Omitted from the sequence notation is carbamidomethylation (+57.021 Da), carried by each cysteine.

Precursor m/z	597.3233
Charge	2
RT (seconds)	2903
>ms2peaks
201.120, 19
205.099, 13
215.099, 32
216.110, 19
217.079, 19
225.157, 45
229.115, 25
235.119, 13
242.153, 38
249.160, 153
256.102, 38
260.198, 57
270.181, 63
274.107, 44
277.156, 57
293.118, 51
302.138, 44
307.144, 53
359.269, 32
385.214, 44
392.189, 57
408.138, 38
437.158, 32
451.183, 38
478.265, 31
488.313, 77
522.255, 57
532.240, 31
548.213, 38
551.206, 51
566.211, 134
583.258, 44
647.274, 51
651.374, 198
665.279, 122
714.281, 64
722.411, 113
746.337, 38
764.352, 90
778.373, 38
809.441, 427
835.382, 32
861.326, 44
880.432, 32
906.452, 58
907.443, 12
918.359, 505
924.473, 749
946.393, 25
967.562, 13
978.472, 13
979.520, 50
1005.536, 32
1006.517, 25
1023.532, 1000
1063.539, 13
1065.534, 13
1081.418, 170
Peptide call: AVVDSAYEVIK [99%]
Modifications: none
Formula: C54H88N12O18
Error: -1.6 ppm
Bonds covered: 8 of 10
Taxon: Oncorhynchus mykiss
Observed mass: 1192.632 Da
Stretches of unproven order: A1-V2, I10-K11
What each peak is: y2 (260.198); b3 (270.181); internal DSA (274.107); internal VDS (302.138); y3 (359.269); b4 (385.214); internal SAYE (451.183); y4 (488.313); y5 (651.374); y6 (722.411); y7 (809.441); b8 (835.382); y8-H2O (906.452); y8-NH3 (907.443); y8 (924.473); y9-H2O (1005.536); y9-NH3 (1006.517); y9 (1023.532)

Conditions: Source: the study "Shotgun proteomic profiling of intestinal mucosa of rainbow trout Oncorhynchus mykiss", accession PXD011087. Source species: Oncorhynchus mykiss. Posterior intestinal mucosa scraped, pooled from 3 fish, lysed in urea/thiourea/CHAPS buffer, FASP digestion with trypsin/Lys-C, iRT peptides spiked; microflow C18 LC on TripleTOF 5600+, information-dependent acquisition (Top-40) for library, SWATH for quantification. Sample details: material: posterior intestinal mucosa; treatment: mock exposure (sterile tryptic soya broth); time: 3 days post exposure; extract: FASP tryptic digest. Digest: trypsin. Measured on TripleTOF 5600.